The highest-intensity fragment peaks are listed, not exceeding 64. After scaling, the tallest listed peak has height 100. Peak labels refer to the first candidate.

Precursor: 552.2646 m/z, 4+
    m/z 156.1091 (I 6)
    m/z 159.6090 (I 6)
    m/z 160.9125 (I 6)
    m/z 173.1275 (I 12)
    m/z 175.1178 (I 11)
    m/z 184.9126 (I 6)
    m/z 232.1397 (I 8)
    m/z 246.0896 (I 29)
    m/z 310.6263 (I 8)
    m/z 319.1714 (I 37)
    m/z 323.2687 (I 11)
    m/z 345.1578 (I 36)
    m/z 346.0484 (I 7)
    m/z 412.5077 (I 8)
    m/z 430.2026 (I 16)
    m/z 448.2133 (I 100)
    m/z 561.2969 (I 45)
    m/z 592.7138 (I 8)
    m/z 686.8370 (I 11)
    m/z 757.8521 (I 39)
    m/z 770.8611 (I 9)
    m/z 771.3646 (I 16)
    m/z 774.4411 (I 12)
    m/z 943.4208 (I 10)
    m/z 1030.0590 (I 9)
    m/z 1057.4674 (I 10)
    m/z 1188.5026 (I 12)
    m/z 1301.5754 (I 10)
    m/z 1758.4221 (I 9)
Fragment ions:
| m/z | ion |
|---|---|
| 175.12 | y1 +R |
| 232.14 | y2 +G |
| 319.17 | y3 +S |
| 448.21 | y4 +E |
| 561.30 | y5 +L |
| 246.09 | b2 +MN |
| 345.16 | b3 +V |
| 757.85 | b14^2 |
| 430.20 | y4-18 |
Possible sequences:
* MNVISAKDHGEAFNMLESGR (prob. 90%)
Formula: C92H148N28O31S2; Monoisotopic mass: 2205.0307 Da; Mass error: -0.6 ppm; Share of listed intensity explained: 63%; Backbone bonds with an ion: 8 of 19; Order not fixed by the main ion series: M1-N2, I4-N14

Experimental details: Enzymatic digestion was performed using trypsin. Peptides were fragmented with HCD and the spectra were recorded on Orbitrap Fusion Lumos.